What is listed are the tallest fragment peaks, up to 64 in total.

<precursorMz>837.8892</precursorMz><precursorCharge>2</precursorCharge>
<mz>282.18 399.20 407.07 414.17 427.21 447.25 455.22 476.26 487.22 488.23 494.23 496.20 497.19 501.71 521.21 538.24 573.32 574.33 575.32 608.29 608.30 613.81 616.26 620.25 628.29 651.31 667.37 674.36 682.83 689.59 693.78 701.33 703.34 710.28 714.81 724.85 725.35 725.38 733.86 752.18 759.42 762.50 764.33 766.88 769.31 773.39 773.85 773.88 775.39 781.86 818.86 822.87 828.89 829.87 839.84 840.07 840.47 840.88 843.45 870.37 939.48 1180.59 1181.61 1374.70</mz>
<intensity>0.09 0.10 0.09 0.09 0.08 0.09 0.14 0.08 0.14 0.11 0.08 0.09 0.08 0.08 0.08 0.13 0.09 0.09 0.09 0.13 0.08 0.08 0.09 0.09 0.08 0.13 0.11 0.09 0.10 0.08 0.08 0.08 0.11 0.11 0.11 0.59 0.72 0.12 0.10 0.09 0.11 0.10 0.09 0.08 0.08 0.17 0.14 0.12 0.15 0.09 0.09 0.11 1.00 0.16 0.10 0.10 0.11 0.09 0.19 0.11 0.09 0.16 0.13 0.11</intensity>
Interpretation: EPHMLETYTPEVTK (low)
Fragment ions: 476.26 y(4), 573.32 y(5), 674.36 y(6), 1180.59 y(10), 724.85 y(12)^2, 773.39 y(13)^2, 608.29 b(5), 828.89 prec-H2O^2, 725.35 y(12)^2+i

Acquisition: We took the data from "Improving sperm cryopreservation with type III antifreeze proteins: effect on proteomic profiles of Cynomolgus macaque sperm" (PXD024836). Experimental condition: organism: Macaca fascicularis; material: sperm. Proteins were proteolysed with trypsin. Spectra from timsTOF Pro.